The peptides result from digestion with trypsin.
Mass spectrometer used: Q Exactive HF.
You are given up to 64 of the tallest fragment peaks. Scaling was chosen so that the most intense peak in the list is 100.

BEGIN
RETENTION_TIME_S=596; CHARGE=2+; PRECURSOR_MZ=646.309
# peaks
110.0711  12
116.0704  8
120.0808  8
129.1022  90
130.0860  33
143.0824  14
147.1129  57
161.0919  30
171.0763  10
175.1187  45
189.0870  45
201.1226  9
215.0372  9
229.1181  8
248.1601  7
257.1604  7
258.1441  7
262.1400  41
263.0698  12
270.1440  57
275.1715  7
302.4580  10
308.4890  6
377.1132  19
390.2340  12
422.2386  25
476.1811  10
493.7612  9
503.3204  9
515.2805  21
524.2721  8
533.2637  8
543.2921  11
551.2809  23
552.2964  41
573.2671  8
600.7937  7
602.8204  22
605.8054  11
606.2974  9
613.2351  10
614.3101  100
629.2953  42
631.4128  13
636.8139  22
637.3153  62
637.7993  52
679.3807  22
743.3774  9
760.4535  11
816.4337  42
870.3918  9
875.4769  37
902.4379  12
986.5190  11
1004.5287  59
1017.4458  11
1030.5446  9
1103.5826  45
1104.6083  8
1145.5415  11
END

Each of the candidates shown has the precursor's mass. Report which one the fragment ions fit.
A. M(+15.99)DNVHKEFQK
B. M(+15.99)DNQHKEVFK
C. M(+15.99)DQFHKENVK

A
Matched ions (b and y): 14 for A, 5 for B and 4 for C.

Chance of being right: 99%
Ions assigned: 110.0711 is Imm-H, 120.0808 is Imm-F, 129.1022 is y1-H2O, 130.0860 is y1-NH3, 147.1129 is y1, 257.1604 is y2-H2O, 258.1441 is y2-NH3, 263.0698 is b2, 275.1715 is y2, 377.1132 is b3, 422.2386 is y3, 476.1811 is b4, 515.2805 is y8++, 533.2637 is y4-H2O, 551.2809 is y4, 573.2671 is b9++, 613.2351 is b5, 614.3101 is p-CH4SO++, 637.3153 is p-H2O++, 637.7993 is p-NH3++, 679.3807 is y5, 816.4337 is y6, 870.3918 is b7, 1017.4458 is b8
Likely co-fragmented peptide: STVEDEKIKDK/2 at m/z 646.34, with 189.0870 is b2, 262.1400 is y2, 390.2340 is y3, 503.3204 is y4, 631.4128 is y5, 760.4535 is y6, 1004.5287 is y8, 1030.5446 is b9